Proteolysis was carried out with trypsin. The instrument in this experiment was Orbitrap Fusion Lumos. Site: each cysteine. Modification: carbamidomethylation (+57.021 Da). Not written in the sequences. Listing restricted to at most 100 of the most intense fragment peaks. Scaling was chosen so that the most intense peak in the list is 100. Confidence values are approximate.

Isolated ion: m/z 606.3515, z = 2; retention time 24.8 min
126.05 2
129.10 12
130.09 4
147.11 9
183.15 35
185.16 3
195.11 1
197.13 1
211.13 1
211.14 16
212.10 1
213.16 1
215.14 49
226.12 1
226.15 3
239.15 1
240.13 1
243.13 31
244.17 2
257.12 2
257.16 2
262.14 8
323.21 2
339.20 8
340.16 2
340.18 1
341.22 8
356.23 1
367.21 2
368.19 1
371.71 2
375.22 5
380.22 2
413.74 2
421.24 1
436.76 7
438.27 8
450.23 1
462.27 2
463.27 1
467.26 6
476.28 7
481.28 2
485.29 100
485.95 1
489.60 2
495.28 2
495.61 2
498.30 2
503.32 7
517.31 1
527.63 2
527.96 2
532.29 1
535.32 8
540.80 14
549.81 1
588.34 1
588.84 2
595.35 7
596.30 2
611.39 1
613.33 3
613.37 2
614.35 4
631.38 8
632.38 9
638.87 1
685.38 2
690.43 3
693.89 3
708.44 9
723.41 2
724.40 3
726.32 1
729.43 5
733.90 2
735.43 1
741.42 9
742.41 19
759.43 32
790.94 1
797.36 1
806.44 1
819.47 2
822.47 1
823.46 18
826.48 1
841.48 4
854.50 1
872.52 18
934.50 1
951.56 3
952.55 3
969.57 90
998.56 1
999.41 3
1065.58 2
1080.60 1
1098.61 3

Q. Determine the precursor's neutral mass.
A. 1210.688 Da, calculated as (m/z − 1.00728) × 2.

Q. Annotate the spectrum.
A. 147.11 is y1 +K | 262.14 is y2 +D | 375.22 is y3 +L | 503.32 is y4 +K | 631.38 is y5 +Q | 759.43 is y6 +Q | 380.22 is y6^2 | 872.52 is y7 +I | 436.76 is y7^2 | 969.57 is y8 +P | 485.29 is y8^2 | 1098.61 is y9 +E | 549.81 is y9^2 | 243.13 is b2 +IE | 340.18 is b3 +P | 1065.58 is b9 | 129.10 is y1-H2O | 130.09 is y1-NH3 | 613.37 is y5-H2O | 614.35 is y5-NH3 | 741.42 is y6-H2O | 742.41 is y6-NH3 | 371.71 is y6-NH3^2 | 854.50 is y7-H2O | 951.56 is y8-H2O | 952.55 is y8-NH3 | 476.28 is y8-H2O^2 | 1080.60 is y9-H2O | 540.80 is y9-H2O^2 | 819.47 is b7-H2O | 215.14 is a2 | 257.12 is internal QQ | 257.16 is internal QK | 339.20 is internal PIQ | 467.26 is internal PIQQ | 498.30 is internal IQQK | 595.35 is internal PIQQK | 708.44 is internal PIQQKL

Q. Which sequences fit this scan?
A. {"IEPIQQKLDK": "99%"}
Likely also present: LPPKPKEEIKPNQPPPPPPPPK, charge 4, m/z 606.35; its peaks: 211.14 is b2 | 244.17 is y2 | 341.22 is y3 | 438.27 is y4 | 535.32 is y5 | 632.38 is y6 | 729.43 is y7 | 826.48 is y8